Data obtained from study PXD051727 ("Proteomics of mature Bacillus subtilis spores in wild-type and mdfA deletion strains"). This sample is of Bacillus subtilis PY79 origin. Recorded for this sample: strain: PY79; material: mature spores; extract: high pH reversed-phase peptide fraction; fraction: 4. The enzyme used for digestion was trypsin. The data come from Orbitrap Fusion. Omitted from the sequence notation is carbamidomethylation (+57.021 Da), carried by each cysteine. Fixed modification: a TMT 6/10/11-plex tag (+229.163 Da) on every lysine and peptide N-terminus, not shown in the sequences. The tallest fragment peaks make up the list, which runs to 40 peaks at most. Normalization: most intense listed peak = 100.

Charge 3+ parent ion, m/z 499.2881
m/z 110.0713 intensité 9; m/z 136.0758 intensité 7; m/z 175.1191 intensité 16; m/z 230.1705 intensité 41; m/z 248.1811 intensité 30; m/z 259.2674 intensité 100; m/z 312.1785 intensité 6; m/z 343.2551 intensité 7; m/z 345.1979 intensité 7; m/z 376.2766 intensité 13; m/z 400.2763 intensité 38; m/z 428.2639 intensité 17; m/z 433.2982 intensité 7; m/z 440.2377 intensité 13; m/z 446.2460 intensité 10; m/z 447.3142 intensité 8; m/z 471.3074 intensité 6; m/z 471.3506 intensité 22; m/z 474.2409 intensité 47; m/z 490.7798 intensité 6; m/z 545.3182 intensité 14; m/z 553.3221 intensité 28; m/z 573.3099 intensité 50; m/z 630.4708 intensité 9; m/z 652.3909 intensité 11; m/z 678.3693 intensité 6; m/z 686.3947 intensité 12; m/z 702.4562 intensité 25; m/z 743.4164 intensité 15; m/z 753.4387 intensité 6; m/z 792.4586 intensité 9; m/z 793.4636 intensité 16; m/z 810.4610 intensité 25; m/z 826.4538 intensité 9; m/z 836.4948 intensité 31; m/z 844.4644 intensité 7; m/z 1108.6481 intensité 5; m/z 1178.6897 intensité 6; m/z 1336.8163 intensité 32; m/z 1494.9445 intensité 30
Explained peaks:
| m/z | ion |
|---|---|
| 175.1191 | y(1) |
| 312.1785 | y(2) |
| 440.2377 | y(3) |
| 553.3221 | y(4) |
| 652.3909 | y(5) |
| 753.4387 | y(6) |
| 810.4610 | y(7) |
| 345.1979 | b(1) |
| 474.2409 | b(2) |
| 573.3099 | b(3) |
| 686.3947 | b(4) |
| 743.4164 | b(5) |
| 844.4644 | b(6) |
| 826.4538 | b(6)-H2O |
| 446.2460 | a(2) |
| 545.3182 | a(3) |
| 110.0713 | imm H |
| 230.1705 | cleaved tag |
Proposed peptides: {"DEVIGTVLQHR": 0.99}
Modifications: only the fixed ones | Share of listed intensity explained: 43% | Protein match: Replicative helicase loader DnaI (dnaI, P06567) | Taxon: Bacillus subtilis